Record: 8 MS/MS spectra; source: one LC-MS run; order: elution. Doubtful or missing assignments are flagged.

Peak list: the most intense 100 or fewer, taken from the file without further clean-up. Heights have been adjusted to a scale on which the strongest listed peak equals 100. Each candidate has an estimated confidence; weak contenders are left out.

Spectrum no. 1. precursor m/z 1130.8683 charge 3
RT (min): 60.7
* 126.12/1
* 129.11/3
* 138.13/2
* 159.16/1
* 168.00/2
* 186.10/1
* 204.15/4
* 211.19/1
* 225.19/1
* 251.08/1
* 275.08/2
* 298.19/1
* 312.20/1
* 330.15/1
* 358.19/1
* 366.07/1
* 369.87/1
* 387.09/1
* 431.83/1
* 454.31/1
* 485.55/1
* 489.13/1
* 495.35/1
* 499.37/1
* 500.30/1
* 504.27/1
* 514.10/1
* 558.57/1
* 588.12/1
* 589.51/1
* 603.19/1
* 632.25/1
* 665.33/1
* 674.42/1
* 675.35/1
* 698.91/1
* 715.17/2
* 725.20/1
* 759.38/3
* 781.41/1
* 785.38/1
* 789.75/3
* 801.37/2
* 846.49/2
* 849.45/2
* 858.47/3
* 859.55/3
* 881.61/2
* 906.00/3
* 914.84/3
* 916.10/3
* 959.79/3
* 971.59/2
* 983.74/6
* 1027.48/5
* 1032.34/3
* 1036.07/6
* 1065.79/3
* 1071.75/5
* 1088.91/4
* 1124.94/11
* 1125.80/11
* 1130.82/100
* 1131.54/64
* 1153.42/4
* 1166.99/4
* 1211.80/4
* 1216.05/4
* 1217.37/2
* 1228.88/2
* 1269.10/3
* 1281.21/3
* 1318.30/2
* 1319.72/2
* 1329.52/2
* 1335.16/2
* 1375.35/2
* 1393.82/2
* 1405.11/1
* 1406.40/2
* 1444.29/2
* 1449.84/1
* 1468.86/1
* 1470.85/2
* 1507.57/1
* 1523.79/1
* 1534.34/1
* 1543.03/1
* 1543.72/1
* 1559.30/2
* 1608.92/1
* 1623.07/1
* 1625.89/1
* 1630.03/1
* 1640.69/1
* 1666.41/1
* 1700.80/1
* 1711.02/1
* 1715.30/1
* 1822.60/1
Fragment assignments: y2 +KK 275.08, y2^2 138.13, y5 +VND 603.19, y6 +A 674.42, y8 +GD 846.49, y10 +AD 1032.34, y13 +ASE 1319.72, y15^2 +LE 781.41, y17^2 +SL 881.61, y17^3 588.12, y22^2 1166.99, b14^2 858.47, b15^2 +L 914.84, b16^2 +L 971.59, b17^2 +E 1036.07, b18^2 +A 1071.75, y1-H2O 129.11, y15-H2O 1543.72, b3-NH3 358.19, p-H2O^3 1124.94
Sequence: EMNEFIHREQNSLSLLEASEADGDAVNDKK via the M+1 peak 95%
Matched intensity: 15%; Cleavages seen: 12 of 29; Source protein: Splicing factor, arginine/serine-rich 18 (Pnisr, B2RUA1); Order taken from the database: E1-R8, E9-L13, S19-E20, A21-D22, G23-D24, V26-D28

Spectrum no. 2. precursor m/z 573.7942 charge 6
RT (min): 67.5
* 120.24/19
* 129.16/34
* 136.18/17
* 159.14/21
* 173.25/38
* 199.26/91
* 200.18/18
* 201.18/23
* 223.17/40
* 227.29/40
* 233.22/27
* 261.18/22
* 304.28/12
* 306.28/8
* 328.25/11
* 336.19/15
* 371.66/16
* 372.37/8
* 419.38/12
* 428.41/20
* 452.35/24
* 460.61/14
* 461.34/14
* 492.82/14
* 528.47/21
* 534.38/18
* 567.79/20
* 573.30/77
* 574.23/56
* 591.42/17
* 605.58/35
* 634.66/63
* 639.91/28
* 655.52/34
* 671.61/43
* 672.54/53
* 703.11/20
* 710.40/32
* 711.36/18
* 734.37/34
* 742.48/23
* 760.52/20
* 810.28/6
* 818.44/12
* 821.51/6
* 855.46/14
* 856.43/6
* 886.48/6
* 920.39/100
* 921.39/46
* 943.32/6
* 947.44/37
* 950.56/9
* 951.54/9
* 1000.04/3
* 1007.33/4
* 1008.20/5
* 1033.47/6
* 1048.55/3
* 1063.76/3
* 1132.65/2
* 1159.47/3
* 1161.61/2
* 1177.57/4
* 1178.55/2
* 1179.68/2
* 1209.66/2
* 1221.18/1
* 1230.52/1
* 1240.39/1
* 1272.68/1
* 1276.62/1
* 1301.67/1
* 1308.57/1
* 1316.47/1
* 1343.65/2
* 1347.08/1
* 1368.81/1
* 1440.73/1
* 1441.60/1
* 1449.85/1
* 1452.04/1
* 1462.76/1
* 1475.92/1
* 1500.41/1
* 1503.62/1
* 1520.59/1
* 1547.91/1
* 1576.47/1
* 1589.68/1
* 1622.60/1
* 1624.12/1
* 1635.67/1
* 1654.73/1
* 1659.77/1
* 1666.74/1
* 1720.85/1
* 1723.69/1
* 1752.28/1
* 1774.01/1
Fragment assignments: y5 534.38, y6 +H 671.61, y6^2 336.19, y7 +A 742.48, y7^2 371.66, y8 +I 855.46, y8^2 428.41, y9^2 +E 492.82, y10^2 +A 528.47, y17^2 951.54, y17^3 634.66, y18^2 +L 1008.20, y18^3 672.54, b2 +FL 261.18, b5^2 +VHN 306.28, b6 +V 710.40, b10 1209.66, b10^2 605.58, y1-H2O 129.16, y3-NH3 304.28, b7-NH3 821.51, b9-NH3 1063.76, a2 233.22, b16^2 or b8-NH3 950.56, Imm-F 120.24, Imm-Y 136.18, b6 isotope 711.36, y8 isotope 856.43
Sequence: FLVHNVKELEVLLM(+15.99)CN(+0.98)KSYCAEIAHNVSSK via the M+2 peak 70%; alternatively FLVHNVKELEVLLM(+15.99)CNKSYCAEIAHNVSSK via the M+3 peak 15%
Source protein: Large ribosomal subunit protein eL32 (Rpl32, P62911)

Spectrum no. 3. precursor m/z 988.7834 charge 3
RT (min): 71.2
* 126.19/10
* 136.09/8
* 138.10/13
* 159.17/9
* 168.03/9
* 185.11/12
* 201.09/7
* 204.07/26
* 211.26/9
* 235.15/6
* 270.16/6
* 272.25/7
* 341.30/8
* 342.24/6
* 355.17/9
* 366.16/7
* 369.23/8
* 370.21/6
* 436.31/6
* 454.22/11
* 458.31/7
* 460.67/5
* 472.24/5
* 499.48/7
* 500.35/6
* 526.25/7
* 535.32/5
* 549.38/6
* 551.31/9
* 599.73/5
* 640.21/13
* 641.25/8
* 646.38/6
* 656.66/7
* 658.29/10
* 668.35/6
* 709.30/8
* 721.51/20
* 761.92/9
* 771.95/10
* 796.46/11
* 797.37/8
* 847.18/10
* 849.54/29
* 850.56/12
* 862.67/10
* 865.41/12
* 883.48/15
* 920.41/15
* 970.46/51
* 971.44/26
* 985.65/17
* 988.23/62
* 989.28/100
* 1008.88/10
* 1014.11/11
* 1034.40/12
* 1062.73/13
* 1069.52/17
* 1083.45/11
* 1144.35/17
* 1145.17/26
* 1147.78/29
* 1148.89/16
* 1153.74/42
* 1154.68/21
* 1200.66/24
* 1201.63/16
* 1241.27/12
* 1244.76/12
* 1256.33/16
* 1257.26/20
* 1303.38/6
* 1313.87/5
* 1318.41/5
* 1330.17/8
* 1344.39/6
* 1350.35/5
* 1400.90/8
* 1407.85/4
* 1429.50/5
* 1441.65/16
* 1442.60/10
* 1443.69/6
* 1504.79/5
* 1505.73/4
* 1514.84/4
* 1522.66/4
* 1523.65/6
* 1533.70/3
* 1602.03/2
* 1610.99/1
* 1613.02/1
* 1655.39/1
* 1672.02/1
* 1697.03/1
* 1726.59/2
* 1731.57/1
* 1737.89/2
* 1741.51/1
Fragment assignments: y6 709.30, y6^2 355.17, y7 +S 796.46, y8 +S 883.48, y9 +S 970.46, y10 +V 1069.52, y10^2 535.32, y14 1441.65, y14^2 721.51, y15^2 +T 771.95, y23^2 1153.74, b4 458.31, b6 +SL 658.29, b15 1522.66, b15^2 761.92, y8-H2O 865.41, y25-H2O^2 1244.76, b3-H2O 369.23, b15-H2O 1504.79, Imm-Y 136.09, Imm-W 159.17, y9 isotope 971.44, y14 isotope 1442.60
Sequence: WSLASLPSSGYGTNTPSSTVSSSCSSQER via the M+1 peak 90%
Matched intensity: 28%; Cleavages seen: 9 of 28; Source protein: Microtubule-associated serine/threonine-protein kinase 1 (Mast1, Q9R1L5); Order taken from the database: W1-A4, S5-L6, P7-N14, P16-T19, C24-R29

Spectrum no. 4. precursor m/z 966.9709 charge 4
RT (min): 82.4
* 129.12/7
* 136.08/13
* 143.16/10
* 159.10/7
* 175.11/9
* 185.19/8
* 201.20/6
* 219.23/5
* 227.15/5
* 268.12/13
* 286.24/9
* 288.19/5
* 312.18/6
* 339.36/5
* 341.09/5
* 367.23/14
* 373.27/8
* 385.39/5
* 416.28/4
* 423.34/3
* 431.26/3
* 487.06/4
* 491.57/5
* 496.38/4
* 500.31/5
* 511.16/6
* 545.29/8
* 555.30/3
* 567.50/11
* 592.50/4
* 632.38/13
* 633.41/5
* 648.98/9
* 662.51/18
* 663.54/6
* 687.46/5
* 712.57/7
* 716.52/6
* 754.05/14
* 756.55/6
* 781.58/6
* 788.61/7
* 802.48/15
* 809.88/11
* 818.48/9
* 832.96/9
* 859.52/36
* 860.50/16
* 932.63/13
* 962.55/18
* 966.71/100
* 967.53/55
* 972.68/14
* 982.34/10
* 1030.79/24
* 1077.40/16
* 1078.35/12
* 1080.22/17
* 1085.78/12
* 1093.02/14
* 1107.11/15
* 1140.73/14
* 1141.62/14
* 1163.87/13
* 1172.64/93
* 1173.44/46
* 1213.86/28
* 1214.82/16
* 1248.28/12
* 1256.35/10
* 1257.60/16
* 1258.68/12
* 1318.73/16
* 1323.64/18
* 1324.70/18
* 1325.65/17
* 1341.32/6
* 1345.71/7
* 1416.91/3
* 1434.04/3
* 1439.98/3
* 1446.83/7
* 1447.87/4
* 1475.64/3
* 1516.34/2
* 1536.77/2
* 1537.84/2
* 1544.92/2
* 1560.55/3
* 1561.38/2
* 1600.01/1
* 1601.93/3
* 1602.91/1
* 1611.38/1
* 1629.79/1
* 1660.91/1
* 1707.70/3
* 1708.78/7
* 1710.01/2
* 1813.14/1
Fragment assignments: y1 +R 175.11, y2 +I 288.19, y3 +Q 416.28, y4 +E 545.29, y5 +S 632.38, y6^2 +L 373.27, y7 +G 802.48, y8 +G 859.52, y9 +I 972.68, y9^2 487.06, y14 1537.84, y16 +GN 1708.78, b11 1345.71, b19^2 1107.11, b21^2 +NV 1213.86, b25^2 1446.83, b28^2 +IGG 1560.55, b22-H2O^2 1248.28, p-H2O^4 962.55, Imm-Y 136.08, y5 isotope 633.41, y8 isotope 860.50
Sequence: YLPREVDPLVYNMSHEDPGNVSYSEIGGLSEQIR via the M+1 peak 98%
Matched intensity: 22%; Cleavages seen: 14 of 33; Source protein: 26S proteasome regulatory subunit 10B (Psmc6, P62334); Order taken from the database: Y1-Y11, N12-P18, S22-E25

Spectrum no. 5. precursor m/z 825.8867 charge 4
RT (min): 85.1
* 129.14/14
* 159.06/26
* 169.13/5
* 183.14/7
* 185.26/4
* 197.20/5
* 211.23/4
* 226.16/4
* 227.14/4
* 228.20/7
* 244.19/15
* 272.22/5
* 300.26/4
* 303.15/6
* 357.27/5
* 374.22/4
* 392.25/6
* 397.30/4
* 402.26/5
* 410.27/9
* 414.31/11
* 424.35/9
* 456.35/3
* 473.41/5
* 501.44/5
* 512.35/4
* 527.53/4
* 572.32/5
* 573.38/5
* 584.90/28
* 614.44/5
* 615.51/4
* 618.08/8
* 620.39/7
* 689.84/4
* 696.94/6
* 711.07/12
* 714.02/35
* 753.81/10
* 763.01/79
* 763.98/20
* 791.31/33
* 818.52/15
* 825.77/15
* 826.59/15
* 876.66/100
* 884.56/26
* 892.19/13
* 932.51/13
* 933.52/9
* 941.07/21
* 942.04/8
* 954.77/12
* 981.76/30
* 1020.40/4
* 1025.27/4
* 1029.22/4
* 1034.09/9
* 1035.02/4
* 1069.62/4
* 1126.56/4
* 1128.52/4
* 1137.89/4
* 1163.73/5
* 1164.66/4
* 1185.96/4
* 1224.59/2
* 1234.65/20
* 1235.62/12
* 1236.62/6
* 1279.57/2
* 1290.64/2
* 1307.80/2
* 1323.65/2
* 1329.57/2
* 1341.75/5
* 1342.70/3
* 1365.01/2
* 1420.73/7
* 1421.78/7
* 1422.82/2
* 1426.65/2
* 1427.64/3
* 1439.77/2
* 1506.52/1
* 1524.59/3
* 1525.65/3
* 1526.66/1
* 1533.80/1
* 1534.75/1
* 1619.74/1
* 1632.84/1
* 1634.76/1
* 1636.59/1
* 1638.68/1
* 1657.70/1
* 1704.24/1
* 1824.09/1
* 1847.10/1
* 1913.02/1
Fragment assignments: none
Sequence: unidentified

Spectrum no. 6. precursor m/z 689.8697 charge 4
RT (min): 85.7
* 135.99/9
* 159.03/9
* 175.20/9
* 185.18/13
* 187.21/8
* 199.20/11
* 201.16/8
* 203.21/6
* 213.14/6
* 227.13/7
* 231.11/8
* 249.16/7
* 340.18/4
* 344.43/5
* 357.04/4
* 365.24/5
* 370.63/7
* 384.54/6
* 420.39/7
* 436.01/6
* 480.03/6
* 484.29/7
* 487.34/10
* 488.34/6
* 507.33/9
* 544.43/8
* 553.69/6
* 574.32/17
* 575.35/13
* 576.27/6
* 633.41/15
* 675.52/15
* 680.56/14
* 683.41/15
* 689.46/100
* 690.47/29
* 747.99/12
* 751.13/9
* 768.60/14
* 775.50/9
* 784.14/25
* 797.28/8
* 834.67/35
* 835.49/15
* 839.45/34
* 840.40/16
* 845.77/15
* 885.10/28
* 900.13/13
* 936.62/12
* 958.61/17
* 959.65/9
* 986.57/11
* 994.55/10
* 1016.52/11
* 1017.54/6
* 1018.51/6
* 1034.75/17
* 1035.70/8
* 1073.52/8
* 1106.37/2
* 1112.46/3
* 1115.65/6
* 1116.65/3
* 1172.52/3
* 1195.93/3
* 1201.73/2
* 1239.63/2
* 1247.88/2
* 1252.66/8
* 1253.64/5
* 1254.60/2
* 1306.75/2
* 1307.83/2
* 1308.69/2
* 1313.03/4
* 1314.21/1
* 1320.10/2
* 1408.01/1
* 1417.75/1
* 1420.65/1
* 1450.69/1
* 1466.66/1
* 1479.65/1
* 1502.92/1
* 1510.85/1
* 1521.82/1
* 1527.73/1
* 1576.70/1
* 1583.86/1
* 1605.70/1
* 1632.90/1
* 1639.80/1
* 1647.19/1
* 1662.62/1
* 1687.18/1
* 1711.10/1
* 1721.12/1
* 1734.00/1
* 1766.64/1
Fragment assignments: y1 +R 175.20, y4 +AQI 487.34, y5 +S 574.32, y6^2 +L 344.43, y9 +EAE 1016.52, y10 +V 1115.65, y11 +H 1252.66, y13 +VQ 1479.65, y14^2 +S 784.14, y15^2 +T 834.67, y16^2 +T 885.10, y17^2 +F 958.61, b2 +LL 227.13, b8 839.45, b8^2 420.39, b9 +F 986.57, b10^2 +T 544.43, b14 1502.92, b15 +H 1639.80, b19^2 1034.75, a2 199.20, b8 isotope 840.40, y9 isotope 1017.54, y10 isotope 1116.65, y11 isotope 1253.64
Sequence: LLDRQAAAFTTSVQHVEAELSAQIR via the M+2 peak 99%
Matched intensity: 36%; Cleavages seen: 13 of 24; Source protein: Mediator of RNA polymerase II transcription subunit 11 (Med11, Q9D8C6); Order taken from the database: D3-A8, V13-Q14, E17-E19, A22-I24

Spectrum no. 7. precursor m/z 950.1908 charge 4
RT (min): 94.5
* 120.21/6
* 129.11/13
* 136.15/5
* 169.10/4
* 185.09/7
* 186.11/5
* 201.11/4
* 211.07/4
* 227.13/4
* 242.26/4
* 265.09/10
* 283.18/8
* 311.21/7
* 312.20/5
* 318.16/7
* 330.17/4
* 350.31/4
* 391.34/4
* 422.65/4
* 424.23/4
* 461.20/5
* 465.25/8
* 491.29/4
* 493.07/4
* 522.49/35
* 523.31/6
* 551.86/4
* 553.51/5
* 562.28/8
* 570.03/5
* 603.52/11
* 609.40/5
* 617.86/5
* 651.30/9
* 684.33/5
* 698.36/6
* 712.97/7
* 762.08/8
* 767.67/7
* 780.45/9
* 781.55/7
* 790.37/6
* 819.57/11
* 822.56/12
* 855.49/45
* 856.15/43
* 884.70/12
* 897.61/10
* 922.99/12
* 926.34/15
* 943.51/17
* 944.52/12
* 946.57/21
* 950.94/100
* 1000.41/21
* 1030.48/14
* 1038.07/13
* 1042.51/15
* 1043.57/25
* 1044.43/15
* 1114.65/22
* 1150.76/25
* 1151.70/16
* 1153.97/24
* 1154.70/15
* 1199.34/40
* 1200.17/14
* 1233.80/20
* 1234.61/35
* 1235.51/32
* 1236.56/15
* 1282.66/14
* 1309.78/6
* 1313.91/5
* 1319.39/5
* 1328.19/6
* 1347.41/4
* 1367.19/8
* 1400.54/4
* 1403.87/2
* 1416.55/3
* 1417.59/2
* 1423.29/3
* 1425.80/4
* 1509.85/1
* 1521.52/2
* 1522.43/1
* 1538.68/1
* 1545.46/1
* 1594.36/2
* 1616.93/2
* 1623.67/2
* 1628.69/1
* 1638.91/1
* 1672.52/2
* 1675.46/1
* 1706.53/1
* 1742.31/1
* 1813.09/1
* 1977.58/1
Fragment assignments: y3 +GNK 318.16, y4 +F 465.25, y6 +SV 651.30, y7 +E 780.45, y9 +DF 1042.51, y13 1425.80, y17^3 603.52, y22^2 1150.76, y22^3 767.67, y24^2 +PS(+79.97) 1282.66, y24^3 855.49, y25^3 +S 884.70, y30^2 1616.93, b7^2 422.65, b8 +V 943.51, b9 +G 1000.41, b11 +FS 1234.61, b11^2 617.86, b28^2 1509.85, y1-H2O 129.11, y31-H2O^2 1672.52, b13-H3PO4 1400.54, y24-H3PO4^2 or y23^2 1233.80, Imm-F 120.21, b8 isotope 944.52, b11 isotope 1235.51
Sequence: TPTHEMFVGFSPS(+79.97)PVAQPHSSAGLNVDFESVFGNK 35%; alternatively TPTHEMFVGFSPSPVAQPHS(+79.97)SAGLNVDFESVFGNK 20%; alternatively TPTHEMFVGFSPSPVAQPHSS(+79.97)AGLNVDFESVFGNK 20%; alternatively another sequence or form 25%

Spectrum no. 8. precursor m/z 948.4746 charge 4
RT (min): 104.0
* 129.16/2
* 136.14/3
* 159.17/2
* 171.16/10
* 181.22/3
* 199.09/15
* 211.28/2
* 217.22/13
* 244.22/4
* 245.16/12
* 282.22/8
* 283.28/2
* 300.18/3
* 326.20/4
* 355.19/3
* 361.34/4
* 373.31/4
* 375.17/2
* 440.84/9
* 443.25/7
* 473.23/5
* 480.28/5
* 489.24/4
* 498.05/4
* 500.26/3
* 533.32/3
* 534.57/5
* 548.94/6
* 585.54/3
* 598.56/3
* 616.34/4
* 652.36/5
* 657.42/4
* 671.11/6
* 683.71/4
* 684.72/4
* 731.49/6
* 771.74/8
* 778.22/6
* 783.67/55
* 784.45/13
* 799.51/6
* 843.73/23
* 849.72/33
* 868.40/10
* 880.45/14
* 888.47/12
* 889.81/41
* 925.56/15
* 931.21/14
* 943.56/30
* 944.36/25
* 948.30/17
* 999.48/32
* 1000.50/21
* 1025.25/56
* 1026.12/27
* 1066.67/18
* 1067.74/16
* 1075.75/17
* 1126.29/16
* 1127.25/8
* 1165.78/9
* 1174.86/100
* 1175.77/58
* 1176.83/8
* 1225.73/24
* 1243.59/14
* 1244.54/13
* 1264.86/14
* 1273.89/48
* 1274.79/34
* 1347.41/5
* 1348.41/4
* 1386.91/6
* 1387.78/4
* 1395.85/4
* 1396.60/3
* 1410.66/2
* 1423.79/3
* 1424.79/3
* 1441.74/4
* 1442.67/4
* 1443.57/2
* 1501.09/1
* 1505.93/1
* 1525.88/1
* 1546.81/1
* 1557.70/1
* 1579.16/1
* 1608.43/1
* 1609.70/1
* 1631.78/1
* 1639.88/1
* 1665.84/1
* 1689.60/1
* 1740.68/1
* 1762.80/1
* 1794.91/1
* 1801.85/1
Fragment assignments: y3 +LTK 361.34, y3^2 181.22, y5 +GD 533.32, y8 +PYS 880.45, y8^2 440.84, y9^2 +N 498.05, y20^2 1025.25, y21^2 +T 1075.75, y22^2 +T 1126.29, y23^2 +P 1174.86, y25^2 +PT 1273.89, y25^3 849.72, y26^2 +F 1347.41, y27^2 +P 1395.85, y27^3 931.21, b2 +FP 245.16, b4 +LD 473.23, b6 +YY 799.51, b8 +SI 999.48, b10 +PF 1243.59, b12 +PT 1441.74, b14 +PT 1639.88, y1-H2O 129.16, y21-H2O^2 1066.67, y23-H2O^2 1165.78, y25-H2O^2 1264.86, b7-H2O 868.40, b12-H2O 1423.79, a2 217.22, y23^3 or y7 783.67, p-H2O^4 943.56, Imm-Y 136.14, b8 isotope 1000.50, b10 isotope 1244.54, b12 isotope 1442.67
Sequence: FPLDYYSIPFPTPTTPLTGRDGSLASNPYSGDLTK via the M+2 peak 85%; alternatively another sequence or form 15%
Matched intensity: 55%; Cleavages seen: 14 of 34; Order taken from the database: F1-P2, L3-D4, S7-I8, P11-T12, P16-S26, P28-S30, G31-D32, L33-K35

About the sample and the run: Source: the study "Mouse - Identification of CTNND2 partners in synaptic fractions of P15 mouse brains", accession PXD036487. Sample species: Mus musculus. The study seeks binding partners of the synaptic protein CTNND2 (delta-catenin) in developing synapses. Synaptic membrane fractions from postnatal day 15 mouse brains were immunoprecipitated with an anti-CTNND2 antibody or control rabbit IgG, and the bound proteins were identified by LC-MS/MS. Sample conditions: strain: Swiss; material: brain synaptic membrane fraction; time: postnatal day 15. Enzymatic digestion was performed using trypsin. The instrument in this experiment was Orbitrap Fusion; ions were fragmented by HCD. MS2 resolution: low (0.5 m/z tolerance).